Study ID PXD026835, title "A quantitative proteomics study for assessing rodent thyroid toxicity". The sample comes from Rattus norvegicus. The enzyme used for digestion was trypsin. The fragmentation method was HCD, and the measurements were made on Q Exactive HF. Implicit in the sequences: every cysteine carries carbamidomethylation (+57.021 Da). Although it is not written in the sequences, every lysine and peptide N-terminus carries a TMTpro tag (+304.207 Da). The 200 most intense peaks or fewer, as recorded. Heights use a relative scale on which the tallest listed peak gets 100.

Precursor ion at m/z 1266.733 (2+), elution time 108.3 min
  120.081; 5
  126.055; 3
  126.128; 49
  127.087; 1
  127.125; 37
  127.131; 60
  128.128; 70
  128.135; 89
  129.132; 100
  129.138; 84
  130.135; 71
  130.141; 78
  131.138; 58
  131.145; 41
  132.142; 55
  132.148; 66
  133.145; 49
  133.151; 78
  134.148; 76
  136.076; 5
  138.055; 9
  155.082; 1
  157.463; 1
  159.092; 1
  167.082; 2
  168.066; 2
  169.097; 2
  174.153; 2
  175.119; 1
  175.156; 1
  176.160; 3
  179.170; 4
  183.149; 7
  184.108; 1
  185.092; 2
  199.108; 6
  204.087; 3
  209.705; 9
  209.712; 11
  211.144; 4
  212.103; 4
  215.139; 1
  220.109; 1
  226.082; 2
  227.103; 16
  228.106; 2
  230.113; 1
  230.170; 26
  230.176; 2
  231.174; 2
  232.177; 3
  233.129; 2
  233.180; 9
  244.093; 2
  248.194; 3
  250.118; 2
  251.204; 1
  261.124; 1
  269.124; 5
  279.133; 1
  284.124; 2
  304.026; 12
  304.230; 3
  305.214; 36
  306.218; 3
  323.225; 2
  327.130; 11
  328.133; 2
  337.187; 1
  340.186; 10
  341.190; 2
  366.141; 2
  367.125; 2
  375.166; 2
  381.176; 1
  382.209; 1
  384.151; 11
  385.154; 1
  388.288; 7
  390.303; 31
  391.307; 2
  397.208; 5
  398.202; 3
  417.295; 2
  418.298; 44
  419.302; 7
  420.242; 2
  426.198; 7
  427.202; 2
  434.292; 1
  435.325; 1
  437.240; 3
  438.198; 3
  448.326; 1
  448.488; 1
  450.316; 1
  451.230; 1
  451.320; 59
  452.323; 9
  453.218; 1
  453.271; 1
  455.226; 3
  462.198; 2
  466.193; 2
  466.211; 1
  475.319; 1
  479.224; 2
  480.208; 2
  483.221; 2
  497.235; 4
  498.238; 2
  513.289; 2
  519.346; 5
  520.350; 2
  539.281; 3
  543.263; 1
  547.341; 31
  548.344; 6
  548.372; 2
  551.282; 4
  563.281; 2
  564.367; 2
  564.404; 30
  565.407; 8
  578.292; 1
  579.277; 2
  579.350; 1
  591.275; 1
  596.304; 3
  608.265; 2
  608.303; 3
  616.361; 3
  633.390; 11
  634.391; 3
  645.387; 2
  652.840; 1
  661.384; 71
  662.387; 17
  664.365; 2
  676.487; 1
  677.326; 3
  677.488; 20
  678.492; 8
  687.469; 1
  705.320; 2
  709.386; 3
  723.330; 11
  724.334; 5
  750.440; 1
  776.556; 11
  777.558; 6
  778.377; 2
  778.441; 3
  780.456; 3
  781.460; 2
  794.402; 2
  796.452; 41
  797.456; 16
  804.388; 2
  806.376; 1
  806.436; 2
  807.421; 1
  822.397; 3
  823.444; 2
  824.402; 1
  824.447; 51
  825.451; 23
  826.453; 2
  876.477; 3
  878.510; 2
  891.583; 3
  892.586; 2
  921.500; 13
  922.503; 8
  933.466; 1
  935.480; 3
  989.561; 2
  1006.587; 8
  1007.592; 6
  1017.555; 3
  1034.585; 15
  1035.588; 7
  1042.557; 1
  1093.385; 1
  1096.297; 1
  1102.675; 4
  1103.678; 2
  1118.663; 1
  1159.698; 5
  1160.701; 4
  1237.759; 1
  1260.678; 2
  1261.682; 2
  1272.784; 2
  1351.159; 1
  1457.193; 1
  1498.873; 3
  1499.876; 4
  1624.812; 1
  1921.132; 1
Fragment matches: 451.320 [y1], 564.404 [y2], 677.488 [y3], 776.556 [y4], 891.583 [y5], 1102.675 [y7], 1159.698 [y8], 1272.784 [y9], 1498.873 [y11], 418.298 [b1], 547.341 [b2], 661.384 [b3], 824.447 [b4], 921.500 [b5], 1034.585 [b6], 1260.678 [b8], 434.292 [y1-NH3], 806.436 [b4-H2O], 807.421 [b4-NH3], 1017.555 [b6-NH3], 390.303 [a1], 519.346 [a2], 633.390 [a3], 796.452 [a4], 1006.587 [a6], 127.087 [int(GP-CO)], 155.082 [int(GP)], 183.149 [int(PI-CO)], 184.108 [int(PN-CO)], 199.108 [int(PE-CO)], 211.144 [int(PI)], 212.103 [int(PN)], 226.082 [int(EN-H2O)], 227.103 [int(PE)], 233.129 [int(YP-CO)], 244.093 [int(EN)], 261.124 [int(YP)], 269.124 [int(GPN)], 327.130 [int(PND)], 340.186 [int(IPE)], 375.166 [int(NYP)], 382.209 [int(LGPN)], 384.151 [int(GPND)], 397.208 [int(PELG)], 426.198 [int(PNDV)], 437.240 [int(PIPE)], 453.271 [int(IPEL)], 539.281 [int(PNDVL)], 608.303 [int(PELGPN)], 136.076 [imm Y], 305.214 [tag ion], 126.128 [reporter ion], 127.125 [reporter ion], 127.131 [reporter ion], 128.128 [reporter ion], 128.135 [reporter ion], 129.132 [reporter ion], 129.138 [reporter ion], 130.135 [reporter ion], 130.141 [reporter ion], 131.138 [reporter ion], 131.145 [reporter ion], 132.142 [reporter ion], 132.148 [reporter ion], 133.145 [reporter ion], 133.151 [reporter ion], 134.148 [reporter ion], 228.106 [int(PE) isotope], 306.218 [tag ion isotope], 328.133 [int(PND) isotope], 341.190 [int(IPE) isotope], 385.154 [int(GPND) isotope], 391.307 [a1 isotope], 419.302 [b1 isotope], 427.202 [int(PNDV) isotope], 452.323 [y1 isotope], 520.350 [a2 isotope], 548.344 [b2 isotope], 565.407 [y2 isotope], 634.391 [a3 isotope], 662.387 [b3 isotope], 678.492 [y3 isotope], 777.558 [y4 isotope], 797.456 [a4 isotope], 825.451 [b4 isotope], 826.453 [b4 2nd isotope], 892.586 [y5 isotope], 922.503 [b5 isotope], 1007.592 [a6 isotope], 1035.588 [b6 isotope], 1103.678 [y7 isotope], 1160.701 [y8 isotope], 1261.682 [b8 isotope], 1499.876 [y11 isotope]
Candidates, best first: {"LENYPIPELGPNDVLLK": "99%"}
PTMs: only the fixed ones; Chemical formula: C105[13C]14H192N22[15N]4O33; Theoretical neutral mass: 2531.4496 Da; Cleavages seen: 14 of 16; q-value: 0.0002; Protein: Sorbitol dehydrogenase (Sord, P27867); Location: 22-38; Protein's organism: Rattus norvegicus; Observed mass: 2531.451 Da; Order not shown by the fragments: P7-E8, P11-N12